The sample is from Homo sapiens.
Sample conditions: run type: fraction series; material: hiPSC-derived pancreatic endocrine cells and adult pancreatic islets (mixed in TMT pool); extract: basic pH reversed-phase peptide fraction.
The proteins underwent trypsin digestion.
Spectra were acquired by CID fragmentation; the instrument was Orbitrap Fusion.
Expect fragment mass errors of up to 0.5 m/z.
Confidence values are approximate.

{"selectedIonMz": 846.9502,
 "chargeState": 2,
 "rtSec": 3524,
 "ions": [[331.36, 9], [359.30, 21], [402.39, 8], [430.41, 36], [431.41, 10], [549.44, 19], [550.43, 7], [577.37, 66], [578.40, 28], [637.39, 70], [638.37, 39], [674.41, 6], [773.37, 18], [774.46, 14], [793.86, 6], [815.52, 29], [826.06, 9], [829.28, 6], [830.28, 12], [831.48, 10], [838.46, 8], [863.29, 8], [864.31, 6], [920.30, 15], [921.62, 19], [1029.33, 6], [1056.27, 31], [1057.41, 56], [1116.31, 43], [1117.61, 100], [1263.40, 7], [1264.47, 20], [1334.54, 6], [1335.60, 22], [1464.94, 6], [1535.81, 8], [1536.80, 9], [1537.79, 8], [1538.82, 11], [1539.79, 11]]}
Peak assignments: {"331.36": "a1", "359.30": "b1", "402.39": "a2", "430.41": "b2", "431.41": "b2 iso1", "549.44": "a3", "577.37": "b3", "578.40": "b3 iso1", "637.39": "y7", "638.37": "y7 iso1", "674.41": "b4", "773.37": "b5", "830.28": "b6", "863.29": "y9", "920.30": "y10", "1056.27": "b8", "1116.31": "y12", "1263.40": "y13", "1334.54": "y14"}
Top hit: [TMT6plex]-EAFPVGPEPGPPGGR
ID confidence: 99%
Could also be: none
PTMs: a TMT 6/10/11-plex tag on the N-terminus
Elemental formula: C74[13C]4H118N19[15N]O22
Theoretical neutral mass: 1691.8834 Da
Matched intensity: 55%
Bond coverage: 7 of 14
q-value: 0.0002
From protein: Splicing regulator ARVCF (ARVCF, O00192)
Residues: 234-248
Precursor neutral mass: 1691.886 Da
Order not shown by the fragments: P7-E8, P9-R15